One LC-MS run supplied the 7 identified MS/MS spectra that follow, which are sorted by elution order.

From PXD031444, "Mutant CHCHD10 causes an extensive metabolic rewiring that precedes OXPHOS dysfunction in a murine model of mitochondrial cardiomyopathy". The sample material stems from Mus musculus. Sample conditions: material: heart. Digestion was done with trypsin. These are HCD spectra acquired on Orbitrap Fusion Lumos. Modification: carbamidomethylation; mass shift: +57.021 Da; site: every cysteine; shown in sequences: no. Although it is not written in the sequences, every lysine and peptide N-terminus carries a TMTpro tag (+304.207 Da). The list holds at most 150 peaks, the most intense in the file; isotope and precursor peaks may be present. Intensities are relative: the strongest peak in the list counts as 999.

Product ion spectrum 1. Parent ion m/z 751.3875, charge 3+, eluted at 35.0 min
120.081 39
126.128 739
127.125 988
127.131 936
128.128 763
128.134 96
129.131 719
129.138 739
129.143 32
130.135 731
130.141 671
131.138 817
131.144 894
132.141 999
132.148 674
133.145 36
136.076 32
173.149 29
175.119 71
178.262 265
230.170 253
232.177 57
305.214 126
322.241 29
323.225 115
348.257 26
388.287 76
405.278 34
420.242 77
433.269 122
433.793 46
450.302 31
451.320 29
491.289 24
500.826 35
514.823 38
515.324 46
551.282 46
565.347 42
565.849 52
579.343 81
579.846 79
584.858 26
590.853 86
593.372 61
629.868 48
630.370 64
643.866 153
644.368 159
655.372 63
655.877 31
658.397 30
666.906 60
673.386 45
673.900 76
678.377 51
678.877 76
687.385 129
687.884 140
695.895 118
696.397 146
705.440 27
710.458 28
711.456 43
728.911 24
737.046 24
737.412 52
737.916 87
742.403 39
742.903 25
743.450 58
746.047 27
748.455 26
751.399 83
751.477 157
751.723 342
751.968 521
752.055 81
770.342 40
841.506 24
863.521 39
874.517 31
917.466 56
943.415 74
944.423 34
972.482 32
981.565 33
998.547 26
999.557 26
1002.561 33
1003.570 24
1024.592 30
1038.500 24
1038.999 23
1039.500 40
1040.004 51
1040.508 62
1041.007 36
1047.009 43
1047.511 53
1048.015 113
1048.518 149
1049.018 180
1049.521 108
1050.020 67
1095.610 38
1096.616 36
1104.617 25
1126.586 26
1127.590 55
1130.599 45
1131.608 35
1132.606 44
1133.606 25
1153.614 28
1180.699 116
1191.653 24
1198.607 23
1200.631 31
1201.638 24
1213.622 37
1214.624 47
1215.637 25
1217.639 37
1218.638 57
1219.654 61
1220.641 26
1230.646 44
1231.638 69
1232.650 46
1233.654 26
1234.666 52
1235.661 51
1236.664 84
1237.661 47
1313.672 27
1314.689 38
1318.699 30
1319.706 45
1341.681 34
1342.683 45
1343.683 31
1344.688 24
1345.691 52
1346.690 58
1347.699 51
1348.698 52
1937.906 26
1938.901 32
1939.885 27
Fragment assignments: 175.119 y1 +R | 981.565 y6 | 491.289 y6²⁺ | 1095.610 y7 +N | 655.372 y9²⁺ +TL | 420.242 b1 +D | 551.282 b2 +M | 943.415 b5 +YND | 136.076 Y immonium | 305.214 intact tag | 126.128 reporter | 127.125 reporter | 127.131 reporter | 128.128 reporter | 128.134 reporter | 129.131 reporter | 129.138 reporter | 129.143 reporter | 130.135 reporter | 130.141 reporter | 131.138 reporter | 131.144 reporter | 132.141 reporter | 132.148 reporter | 133.145 reporter | 655.877 y9²⁺ isotope | 944.423 b5 isotope | 1096.616 y7 isotope
Proposed peptide: DMYNDTLNGSTEKR (confidence 90%)

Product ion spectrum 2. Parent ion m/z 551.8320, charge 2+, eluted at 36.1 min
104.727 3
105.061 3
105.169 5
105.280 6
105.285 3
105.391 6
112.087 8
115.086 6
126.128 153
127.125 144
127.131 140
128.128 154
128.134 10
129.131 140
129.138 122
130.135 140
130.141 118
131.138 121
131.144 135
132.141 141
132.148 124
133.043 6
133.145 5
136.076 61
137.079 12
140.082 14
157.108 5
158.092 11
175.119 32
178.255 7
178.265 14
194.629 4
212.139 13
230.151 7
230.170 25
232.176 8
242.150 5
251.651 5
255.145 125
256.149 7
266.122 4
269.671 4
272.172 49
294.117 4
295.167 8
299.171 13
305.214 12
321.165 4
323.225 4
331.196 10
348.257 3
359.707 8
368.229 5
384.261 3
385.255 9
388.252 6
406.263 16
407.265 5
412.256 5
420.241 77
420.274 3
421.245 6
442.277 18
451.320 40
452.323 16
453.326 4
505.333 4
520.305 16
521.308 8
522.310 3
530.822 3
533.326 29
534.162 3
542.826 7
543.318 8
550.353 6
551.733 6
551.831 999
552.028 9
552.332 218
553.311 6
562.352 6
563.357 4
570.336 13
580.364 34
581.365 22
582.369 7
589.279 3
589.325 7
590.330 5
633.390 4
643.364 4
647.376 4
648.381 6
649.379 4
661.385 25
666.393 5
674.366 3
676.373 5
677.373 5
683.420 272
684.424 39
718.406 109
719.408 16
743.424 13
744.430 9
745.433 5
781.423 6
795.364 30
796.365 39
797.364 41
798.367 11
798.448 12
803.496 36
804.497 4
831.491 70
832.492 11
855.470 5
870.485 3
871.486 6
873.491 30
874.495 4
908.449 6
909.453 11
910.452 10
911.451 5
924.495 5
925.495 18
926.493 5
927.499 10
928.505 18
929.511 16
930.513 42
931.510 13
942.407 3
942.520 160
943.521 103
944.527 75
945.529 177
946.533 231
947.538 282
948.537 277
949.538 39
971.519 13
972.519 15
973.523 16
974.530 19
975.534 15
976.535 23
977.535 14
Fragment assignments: 175.119 y1 +R | 272.172 y2 +P | 385.255 y3 +L | 442.277 y4 +G | 570.336 y5 +Q | 683.420 y6 +I | 420.241 b1 +D | 533.326 b2 +I | 661.385 b3 +Q | 718.406 b4 +G | 831.491 b5 +L | 157.108 y1-H2O | 158.092 y1-NH3 | 255.145 y2-NH3 | 368.229 y3-NH3 | 666.393 y6-NH3 | 505.333 a2 | 633.390 a3 | 803.496 a5 | 542.826 parent-H2O²⁺ | 543.318 parent-NH3²⁺ | 551.831 parent²⁺ | 299.171 internal-IQG | 412.256 internal-IQGL | 112.087 R-NH3 immonium | 305.214 intact tag | 126.128 reporter | 127.125 reporter | 127.131 reporter | 128.128 reporter | 128.134 reporter | 129.131 reporter | 129.138 reporter | 130.135 reporter | 130.141 reporter | 131.138 reporter | 131.144 reporter | 132.141 reporter | 132.148 reporter | 133.145 reporter | 256.149 y2-NH3 isotope | 421.245 b1 isotope | 552.332 parent²⁺ isotope | 684.424 y6 isotope | 719.408 b4 isotope | 804.497 a5 isotope | 832.492 b5 isotope
Proposed peptide: DIQGLPR (confidence 99%)

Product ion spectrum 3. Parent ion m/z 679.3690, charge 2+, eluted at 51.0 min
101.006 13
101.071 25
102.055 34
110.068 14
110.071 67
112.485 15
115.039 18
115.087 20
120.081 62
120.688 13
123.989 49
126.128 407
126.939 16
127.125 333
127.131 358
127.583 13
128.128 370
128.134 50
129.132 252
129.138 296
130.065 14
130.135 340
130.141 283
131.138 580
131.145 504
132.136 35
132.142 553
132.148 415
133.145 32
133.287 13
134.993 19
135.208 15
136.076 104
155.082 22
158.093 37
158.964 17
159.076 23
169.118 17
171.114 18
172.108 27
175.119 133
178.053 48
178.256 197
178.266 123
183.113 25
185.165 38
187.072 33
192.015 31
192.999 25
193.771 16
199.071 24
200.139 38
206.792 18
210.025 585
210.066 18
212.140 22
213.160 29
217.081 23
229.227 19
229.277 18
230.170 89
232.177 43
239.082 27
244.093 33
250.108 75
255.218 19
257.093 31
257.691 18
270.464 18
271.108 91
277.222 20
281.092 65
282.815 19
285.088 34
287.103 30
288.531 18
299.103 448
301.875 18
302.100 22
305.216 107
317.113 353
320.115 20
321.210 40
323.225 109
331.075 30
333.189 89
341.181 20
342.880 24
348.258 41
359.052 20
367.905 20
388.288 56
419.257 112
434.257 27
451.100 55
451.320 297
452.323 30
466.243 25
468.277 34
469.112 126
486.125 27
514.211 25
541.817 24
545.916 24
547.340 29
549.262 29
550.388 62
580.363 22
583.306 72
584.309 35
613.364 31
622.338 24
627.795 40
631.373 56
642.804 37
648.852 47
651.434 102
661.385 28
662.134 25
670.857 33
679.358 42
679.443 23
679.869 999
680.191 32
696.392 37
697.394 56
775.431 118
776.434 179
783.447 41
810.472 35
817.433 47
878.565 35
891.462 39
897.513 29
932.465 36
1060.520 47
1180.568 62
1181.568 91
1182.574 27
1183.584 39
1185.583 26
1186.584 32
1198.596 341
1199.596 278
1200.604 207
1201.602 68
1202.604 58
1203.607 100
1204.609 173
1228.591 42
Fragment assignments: 175.119 y1 +R | 333.189 y3 +GT | 549.262 y5 +SE | 775.431 y7 +LL | 468.277 b1 +Y | 583.306 b2 +D | 696.392 b3 +L | 158.093 y1-NH3 | 670.857 parent-NH3²⁺ | 102.055 E immonium | 136.076 Y immonium | 305.216 intact tag | 126.128 reporter | 127.125 reporter | 127.131 reporter | 128.128 reporter | 128.134 reporter | 129.132 reporter | 129.138 reporter | 130.135 reporter | 130.141 reporter | 131.138 reporter | 131.145 reporter | 132.136 reporter | 132.142 reporter | 132.148 reporter | 133.145 reporter | 584.309 b2 isotope
Proposed peptide: YDLLSEGTR (confidence 90%)

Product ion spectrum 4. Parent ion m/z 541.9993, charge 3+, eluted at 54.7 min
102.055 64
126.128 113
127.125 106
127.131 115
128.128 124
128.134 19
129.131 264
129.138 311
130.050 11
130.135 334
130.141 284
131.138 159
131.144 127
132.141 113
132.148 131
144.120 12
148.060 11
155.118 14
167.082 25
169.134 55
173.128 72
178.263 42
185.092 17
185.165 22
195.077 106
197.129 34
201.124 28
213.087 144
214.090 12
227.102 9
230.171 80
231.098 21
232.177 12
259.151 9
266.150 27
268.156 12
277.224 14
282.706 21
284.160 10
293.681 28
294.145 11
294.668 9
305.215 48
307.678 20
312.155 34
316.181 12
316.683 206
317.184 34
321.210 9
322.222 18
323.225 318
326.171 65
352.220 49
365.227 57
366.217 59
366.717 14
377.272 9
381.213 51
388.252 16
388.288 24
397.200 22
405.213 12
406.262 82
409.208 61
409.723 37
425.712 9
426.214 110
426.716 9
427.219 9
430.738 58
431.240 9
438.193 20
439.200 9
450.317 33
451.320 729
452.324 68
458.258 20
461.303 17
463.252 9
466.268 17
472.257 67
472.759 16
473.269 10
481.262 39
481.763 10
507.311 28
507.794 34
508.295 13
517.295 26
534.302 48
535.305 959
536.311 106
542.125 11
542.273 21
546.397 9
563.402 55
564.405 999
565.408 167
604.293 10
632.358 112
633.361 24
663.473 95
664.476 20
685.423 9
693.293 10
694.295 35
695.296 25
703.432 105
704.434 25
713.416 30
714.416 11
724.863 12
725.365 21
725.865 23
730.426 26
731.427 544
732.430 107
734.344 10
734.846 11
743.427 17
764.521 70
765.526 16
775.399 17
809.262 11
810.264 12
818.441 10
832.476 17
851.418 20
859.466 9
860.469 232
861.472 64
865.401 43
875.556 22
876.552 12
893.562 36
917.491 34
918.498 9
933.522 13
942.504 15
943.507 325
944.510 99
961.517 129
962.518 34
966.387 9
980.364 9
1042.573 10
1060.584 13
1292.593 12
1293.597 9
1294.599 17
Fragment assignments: 451.320 y1 +K | 564.405 y2 +L | 282.706 y2²⁺ | 663.473 y3 +V | 764.521 y4 +T | 893.562 y5 +E | 406.262 b1 +T | 535.305 b2 +E | 632.358 b3 +P | 731.427 b4 +V | 860.469 b5 +E | 961.517 b6 +T | 1060.584 b7 +V | 546.397 y2-H2O | 875.556 y5-H2O | 517.295 b2-H2O | 713.416 b4-H2O | 943.507 b6-H2O | 1042.573 b7-H2O | 507.311 a2 | 703.432 a4 | 832.476 a5 | 933.522 a6 | 169.134 internal-PV-CO | 173.128 internal-TV-CO | 197.129 internal-PV | 201.124 internal-TV | 213.087 internal-ET-H2O | 227.102 internal-EP | 231.098 internal-ET | 326.171 internal-EPV | 427.219 internal-PVET | 102.055 E immonium | 305.215 intact tag | 126.128 reporter | 127.125 reporter | 127.131 reporter | 128.128 reporter | 128.134 reporter | 129.131 reporter | 129.138 reporter | 130.135 reporter | 130.141 reporter | 131.138 reporter | 131.144 reporter | 132.141 reporter | 132.148 reporter | 214.090 internal-ET-H2O isotope | 452.324 y1 isotope | 536.311 b2 isotope | 565.408 y2 isotope | 633.361 b3 isotope | 664.476 y3 isotope | 704.434 a4 isotope | 714.416 b4-H2O isotope | 732.430 b4 isotope | 765.526 y4 isotope | 861.472 b5 isotope | 876.552 y5-H2O isotope | 944.510 b6-H2O isotope | 962.518 b6 isotope
Proposed peptide: TEPVETVLK (confidence 99%)

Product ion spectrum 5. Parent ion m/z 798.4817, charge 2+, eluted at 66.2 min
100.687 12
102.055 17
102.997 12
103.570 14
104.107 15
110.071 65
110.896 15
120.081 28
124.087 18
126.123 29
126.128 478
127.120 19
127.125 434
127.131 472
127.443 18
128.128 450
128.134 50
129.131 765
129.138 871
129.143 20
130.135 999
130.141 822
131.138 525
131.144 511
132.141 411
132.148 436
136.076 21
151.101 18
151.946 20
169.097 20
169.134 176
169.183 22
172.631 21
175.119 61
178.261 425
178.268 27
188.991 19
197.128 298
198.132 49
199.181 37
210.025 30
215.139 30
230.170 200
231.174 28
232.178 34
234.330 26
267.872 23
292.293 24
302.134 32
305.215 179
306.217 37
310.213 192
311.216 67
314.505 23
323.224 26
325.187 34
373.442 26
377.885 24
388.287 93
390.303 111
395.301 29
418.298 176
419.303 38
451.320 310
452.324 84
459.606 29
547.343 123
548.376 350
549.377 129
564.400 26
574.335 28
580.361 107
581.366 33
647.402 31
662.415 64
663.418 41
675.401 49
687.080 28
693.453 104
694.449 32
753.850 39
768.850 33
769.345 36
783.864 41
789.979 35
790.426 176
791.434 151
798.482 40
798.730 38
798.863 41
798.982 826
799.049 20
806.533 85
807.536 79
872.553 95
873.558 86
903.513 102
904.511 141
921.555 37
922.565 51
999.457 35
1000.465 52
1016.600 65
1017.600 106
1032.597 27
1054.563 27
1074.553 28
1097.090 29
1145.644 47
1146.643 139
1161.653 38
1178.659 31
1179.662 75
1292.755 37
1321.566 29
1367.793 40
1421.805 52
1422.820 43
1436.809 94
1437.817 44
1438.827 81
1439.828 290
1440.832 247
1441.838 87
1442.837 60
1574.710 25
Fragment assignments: 451.320 y1 +K | 580.361 y2 +E | 693.453 y3 +L | 806.533 y4 +L | 921.555 y5 +D | 1178.659 y7 +EQ | 418.298 b1 +I | 547.343 b2 +E | 675.401 b3 +Q | 790.426 b4 +D | 903.513 b5 +L | 1016.600 b6 +L | 1145.644 b7 +E | 1032.597 y6-NH3 | 1161.653 y7-NH3 | 390.303 a1 | 647.402 a3 | 789.979 parent-NH3²⁺ | 798.482 parent²⁺ | 102.055 E immonium | 305.215 intact tag | 126.123 reporter | 126.128 reporter | 127.120 reporter | 127.125 reporter | 127.131 reporter | 128.128 reporter | 128.134 reporter | 129.131 reporter | 129.138 reporter | 129.143 reporter | 130.135 reporter | 130.141 reporter | 131.138 reporter | 131.144 reporter | 132.141 reporter | 132.148 reporter | 306.217 intact tag isotope | 419.303 b1 isotope | 452.324 y1 isotope | 581.366 y2 isotope | 694.449 y3 isotope | 791.434 b4 isotope | 807.536 y4 isotope
Proposed peptide: IEQDLLEK (confidence 99%)

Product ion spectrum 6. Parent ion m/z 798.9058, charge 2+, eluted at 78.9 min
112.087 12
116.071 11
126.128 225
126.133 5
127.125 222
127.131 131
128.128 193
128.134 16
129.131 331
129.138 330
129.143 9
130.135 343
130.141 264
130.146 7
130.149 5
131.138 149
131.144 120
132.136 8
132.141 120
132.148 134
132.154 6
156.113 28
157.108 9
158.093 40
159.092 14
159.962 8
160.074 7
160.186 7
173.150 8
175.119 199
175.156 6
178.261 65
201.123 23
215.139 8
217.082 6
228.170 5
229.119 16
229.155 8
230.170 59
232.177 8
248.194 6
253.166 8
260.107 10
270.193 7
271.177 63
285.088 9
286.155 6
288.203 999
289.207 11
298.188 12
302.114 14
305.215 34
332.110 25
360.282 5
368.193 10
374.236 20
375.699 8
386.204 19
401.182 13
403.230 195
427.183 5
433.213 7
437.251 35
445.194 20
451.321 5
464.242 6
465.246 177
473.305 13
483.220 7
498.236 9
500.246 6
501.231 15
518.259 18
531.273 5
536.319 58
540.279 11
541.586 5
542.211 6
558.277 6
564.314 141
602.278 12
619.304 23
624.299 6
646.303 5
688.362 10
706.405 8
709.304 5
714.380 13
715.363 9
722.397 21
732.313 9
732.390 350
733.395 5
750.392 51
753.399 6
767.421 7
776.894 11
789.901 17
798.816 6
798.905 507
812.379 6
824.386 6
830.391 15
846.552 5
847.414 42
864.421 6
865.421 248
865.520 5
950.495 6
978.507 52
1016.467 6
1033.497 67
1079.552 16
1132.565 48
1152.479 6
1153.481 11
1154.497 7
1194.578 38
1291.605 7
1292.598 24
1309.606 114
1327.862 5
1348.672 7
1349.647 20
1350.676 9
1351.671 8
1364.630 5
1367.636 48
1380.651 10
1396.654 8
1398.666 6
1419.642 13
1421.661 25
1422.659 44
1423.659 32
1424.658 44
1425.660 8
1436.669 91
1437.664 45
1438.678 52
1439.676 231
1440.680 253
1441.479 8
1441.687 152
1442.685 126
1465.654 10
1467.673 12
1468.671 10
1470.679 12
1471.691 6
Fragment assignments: 175.119 y1 +R | 288.203 y2 +L | 403.230 y3 +D | 518.259 y4 +D | 619.304 y5 +T | 732.390 y6 +L | 847.414 y7 +D | 1033.497 y8 +W | 1132.565 y9 +V | 465.246 b1 +C | 564.314 b2 +V | 750.392 b3 +W | 865.421 b4 +D | 978.507 b5 +L | 1079.552 b6 +T | 1194.578 b7 +D | 1309.606 b8 +D | 157.108 y1-H2O | 158.093 y1-NH3 | 270.193 y2-H2O | 271.177 y2-NH3 | 386.204 y3-NH3 | 500.246 y4-H2O | 501.231 y4-NH3 | 602.278 y5-NH3 | 714.380 y6-H2O | 715.363 y6-NH3 | 830.391 y7-NH3 | 1016.467 y8-NH3 | 558.277 y9-NH3²⁺ | 1291.605 b8-H2O | 437.251 a1 | 536.319 a2 | 722.397 a3 | 789.901 parent-H2O²⁺ | 798.905 parent²⁺ | 201.123 internal-DL-CO | 215.139 internal-LT | 217.082 internal-TD | 229.119 internal-DL | 286.155 internal-VW | 302.114 internal-WD | 332.110 internal-TDD | 401.182 internal-VWD | 445.194 internal-DLTD | 112.087 R-NH3 immonium | 159.092 W immonium | 305.215 intact tag | 126.128 reporter | 126.133 reporter | 127.125 reporter | 127.131 reporter | 128.128 reporter | 128.134 reporter | 129.131 reporter | 129.138 reporter | 129.143 reporter | 130.135 reporter | 130.141 reporter | 130.146 reporter | 131.138 reporter | 131.144 reporter | 132.136 reporter | 132.141 reporter | 132.148 reporter | 132.154 reporter | 289.207 y2 isotope | 733.395 y6 isotope
Proposed peptide: CVWDLTDDLR (confidence 99%)

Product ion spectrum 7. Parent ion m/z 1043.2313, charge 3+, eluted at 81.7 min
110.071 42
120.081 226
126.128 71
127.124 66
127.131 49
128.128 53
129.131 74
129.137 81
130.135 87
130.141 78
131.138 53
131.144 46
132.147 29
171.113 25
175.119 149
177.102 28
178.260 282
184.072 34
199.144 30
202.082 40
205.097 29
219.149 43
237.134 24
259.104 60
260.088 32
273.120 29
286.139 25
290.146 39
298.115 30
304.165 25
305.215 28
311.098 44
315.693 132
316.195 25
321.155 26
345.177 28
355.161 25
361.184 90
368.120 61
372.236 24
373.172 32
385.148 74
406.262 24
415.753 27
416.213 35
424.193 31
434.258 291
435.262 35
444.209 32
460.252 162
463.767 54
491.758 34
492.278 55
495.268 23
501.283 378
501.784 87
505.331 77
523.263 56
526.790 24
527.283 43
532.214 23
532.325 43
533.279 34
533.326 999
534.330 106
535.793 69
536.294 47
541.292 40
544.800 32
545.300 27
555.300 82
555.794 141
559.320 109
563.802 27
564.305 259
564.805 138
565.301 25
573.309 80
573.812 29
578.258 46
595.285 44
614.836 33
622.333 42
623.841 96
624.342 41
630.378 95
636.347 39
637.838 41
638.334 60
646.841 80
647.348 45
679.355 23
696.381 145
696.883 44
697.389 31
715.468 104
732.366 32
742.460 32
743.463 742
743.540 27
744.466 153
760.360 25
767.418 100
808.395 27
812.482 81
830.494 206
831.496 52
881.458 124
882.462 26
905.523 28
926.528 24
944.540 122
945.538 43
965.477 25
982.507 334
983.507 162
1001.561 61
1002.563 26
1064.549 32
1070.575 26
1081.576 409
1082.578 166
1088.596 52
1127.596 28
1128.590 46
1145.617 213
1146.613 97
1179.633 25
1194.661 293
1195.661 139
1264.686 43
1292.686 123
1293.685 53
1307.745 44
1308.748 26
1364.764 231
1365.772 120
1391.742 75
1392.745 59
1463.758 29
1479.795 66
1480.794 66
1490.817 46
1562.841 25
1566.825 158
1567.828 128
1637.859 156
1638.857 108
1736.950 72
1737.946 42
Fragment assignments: 175.119 y1 +R | 290.146 y2 +D | 361.184 y3 +A | 460.252 y4 +V | 559.320 y5 +V | 696.381 y6 +H | 767.418 y7 +A | 881.458 y8 +N | 982.507 y9 +T | 491.758 y9²⁺ | 1081.576 y10 +V | 541.292 y10²⁺ | 1194.661 y11 +I | 1307.745 y12 +L | 1364.764 y13 +G | 1479.795 y14 +D | 1566.825 y15 +S | 1637.859 y16 +A | 434.258 b1 +E | 533.326 b2 +V | 630.378 b3 +P | 743.463 b4 +I | 830.494 b5 +S | 944.540 b6 +N | 1001.561 b7 +G | 1088.596 b8 +S | 1145.617 b9 +G | 1292.686 b10 +F | 1391.742 b11 +V | 1490.817 b12 +V | 273.120 y2-NH3 | 679.355 y6-NH3 | 965.477 y9-NH3 | 1064.549 y10-NH3 | 812.482 b5-H2O | 926.528 b6-H2O | 1070.575 b8-H2O | 1127.596 b9-H2O | 1128.590 b9-NH3 | 406.262 a1 | 505.331 a2 | 715.468 a4 | 1264.686 a10 | 171.113 internal-VA | 177.102 internal-GF-CO | 184.072 internal-SN-H2O | 199.144 internal-VV | 202.082 internal-SN | 205.097 internal-GF | 237.134 internal-HV | 259.104 internal-SNG | 260.088 internal-SDG | 286.139 internal-DGL | 304.165 internal-GFV | 373.172 internal-VASD | 424.193 internal-TNAH | 110.071 H immonium | 120.081 F immonium | 305.215 intact tag | 126.128 reporter | 127.124 reporter | 127.131 reporter | 128.128 reporter | 129.131 reporter | 129.137 reporter | 130.135 reporter | 130.141 reporter | 131.138 reporter | 131.144 reporter | 132.147 reporter | 435.262 b1 isotope | 534.330 b2 isotope | 697.389 y6 isotope | 744.466 b4 isotope | 831.496 b5 isotope | 882.462 y8 isotope | 945.538 b6 isotope | 983.507 y9 isotope | 1002.563 b7 isotope | 1082.578 y10 isotope | 1146.613 b9 isotope | 1195.661 y11 isotope | 1293.685 b10 isotope | 1308.748 y12 isotope | 1365.772 y13 isotope | 1392.745 b11 isotope | 1480.794 y14 isotope | 1567.828 y15 isotope | 1638.857 y16 isotope
Proposed peptide: EVPISNGSGFVVASDGLIVTNAHVVADR (confidence 99%)